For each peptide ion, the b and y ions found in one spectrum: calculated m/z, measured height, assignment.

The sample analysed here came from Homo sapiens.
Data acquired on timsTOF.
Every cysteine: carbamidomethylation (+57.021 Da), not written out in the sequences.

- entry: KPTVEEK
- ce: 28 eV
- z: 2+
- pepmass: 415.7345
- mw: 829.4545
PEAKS
• 702.367=78 [y6]
• 605.314=83 [y5]
• 555.314=65 [b5]
• 504.266=85 [y4]
• 405.198=100 [y3]
END

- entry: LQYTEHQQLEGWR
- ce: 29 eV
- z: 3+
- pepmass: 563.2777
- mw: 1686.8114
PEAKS
• 1182.565=39 [y9]
• 1053.522=27 [y8]
• 1028.480=32 [b8]
• 916.464=69 [y7]
• 788.405=49 [y6]
• 787.871=32 [y12^2]
• 723.842=100 [y11^2]
• 660.346=41 [y5]
• 642.310=59 [y10^2]
• 591.786=51 [y9^2]
• 547.262=66 [y4]
• 527.265=38 [y8^2]
• 514.743=57 [b8^2]
• 418.220=99 [y3]
• 405.213=20 [b3]
• 242.150=23 [b2]
END

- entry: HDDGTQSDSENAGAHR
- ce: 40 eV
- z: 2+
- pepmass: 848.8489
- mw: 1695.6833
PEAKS
• 1385.520=22 [b14]
• 1186.424=39 [b11]
• 1171.509=52 [y11]
• 1072.381=58 [b10]
• 943.339=48 [b9]
• 856.307=30 [b8]
• 841.391=85 [y8]
• 654.248=100 [b6]
• 625.316=85 [y6]
• 526.189=81 [b5]
• 368.120=41 [b3]
• 253.093=46 [b2]
END

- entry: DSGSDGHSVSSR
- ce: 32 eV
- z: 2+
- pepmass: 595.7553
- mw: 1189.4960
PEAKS
• 844.391=53 [y8]
• 842.328=49 [b9]
• 729.364=35 [y7]
• 672.342=23 [y6]
• 535.283=85 [y5]
• 448.251=60 [y4]
• 349.183=100 [y3]
END

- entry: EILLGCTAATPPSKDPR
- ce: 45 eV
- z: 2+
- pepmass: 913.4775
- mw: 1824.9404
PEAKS
• 1554.783=47 [b15]
• 1039.553=69 [y10]
• 968.516=100 [y9]
• 929.476=49 [b9]
• 897.479=58 [y8]
• 858.439=56 [b8]
• 796.431=78 [y7]
• 686.354=51 [b6]
• 272.172=74 [y2]
END

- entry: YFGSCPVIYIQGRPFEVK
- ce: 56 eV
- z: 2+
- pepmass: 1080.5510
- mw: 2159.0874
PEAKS
• 1545.879=64 [y13]
• 1349.758=100 [y11]
• 1236.674=85 [y10]
• 1073.610=100 [y9]
• 960.526=63 [y8]
• 924.428=81 [b8]
• 811.344=62 [b7]
• 615.223=51 [b5]
• 455.193=78 [b4]
END

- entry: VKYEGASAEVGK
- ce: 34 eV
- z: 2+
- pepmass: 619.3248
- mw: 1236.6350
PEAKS
• 1138.574=21 [y11]
• 1091.537=38 [b11]
• 1010.479=18 [y10]
• 935.447=31 [b9]
• 847.416=42 [y9]
• 806.404=39 [b8]
• 718.373=18 [y8]
• 590.314=53 [y6]
• 577.298=100 [b5]
• 520.277=31 [b4]
• 303.203=7 [y3]
• 228.171=61 [b2]
END

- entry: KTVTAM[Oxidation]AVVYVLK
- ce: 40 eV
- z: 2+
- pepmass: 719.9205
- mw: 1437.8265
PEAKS
• 1310.739=33 [y12]
• 1292.728=9 [b12]
• 1209.691=6 [y11]
• 1179.644=17 [b11]
• 1110.623=25 [y10]
• 1080.576=12 [b10]
• 1009.575=5 [y9]
• 938.538=13 [y8]
• 917.512=27 [b9]
• 818.444=44 [b8]
• 719.376=20 [b7]
• 501.303=77 [b5]
• 430.266=30 [b4]
• 329.218=53 [b3]
• 260.197=100 [y2]
• 230.150=75 [b2]
END

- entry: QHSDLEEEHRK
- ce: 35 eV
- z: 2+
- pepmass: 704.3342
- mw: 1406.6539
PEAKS
• 1142.544=5 [y9]
• 1055.512=12 [y8]
• 940.485=31 [y7]
• 839.353=34 [b7]
• 827.401=10 [y6]
• 698.358=12 [y5]
• 569.315=40 [y4]
• 440.273=100 [y3]
• 303.214=28 [y2]
END

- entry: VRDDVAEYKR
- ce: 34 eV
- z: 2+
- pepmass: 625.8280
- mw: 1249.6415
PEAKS
• 1076.537=47 [b9]
• 995.479=39 [y8]
• 948.442=51 [b8]
• 880.452=47 [y7]
• 785.379=61 [b7]
• 765.425=81 [y6]
• 666.357=53 [y5]
• 656.336=25 [b6]
• 585.299=21 [b5]
• 486.231=100 [b4]
• 466.277=88 [y3]
• 371.204=36 [b3]
• 303.214=48 [y2]
END

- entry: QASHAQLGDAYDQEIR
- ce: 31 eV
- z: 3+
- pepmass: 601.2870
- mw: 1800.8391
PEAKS
• 1179.564=28 [y10]
• 1066.480=33 [y9]
• 1009.458=37 [y8]
• 979.459=12 [b10]
• 908.422=34 [b9]
• 894.432=24 [y7]
• 823.394=46 [y6]
• 736.374=28 [b7]
• 689.833=39 [y12^2]
• 660.331=96 [y5]
• 623.290=36 [b6]
• 545.304=84 [y4]
• 495.231=43 [b5]
• 490.233=46 [b10^2]
• 454.715=40 [b9^2]
• 424.194=29 [b4]
• 417.246=100 [y3]
• 412.201=51 [y6^2]
• 368.690=74 [b7^2]
• 288.203=37 [y2]
END

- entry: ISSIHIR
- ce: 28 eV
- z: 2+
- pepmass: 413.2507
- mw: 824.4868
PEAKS
• 712.410=65 [y6]
• 625.378=100 [y5]
• 538.346=41 [y4]
• 425.262=40 [y3]
• 288.203=38 [y2]
END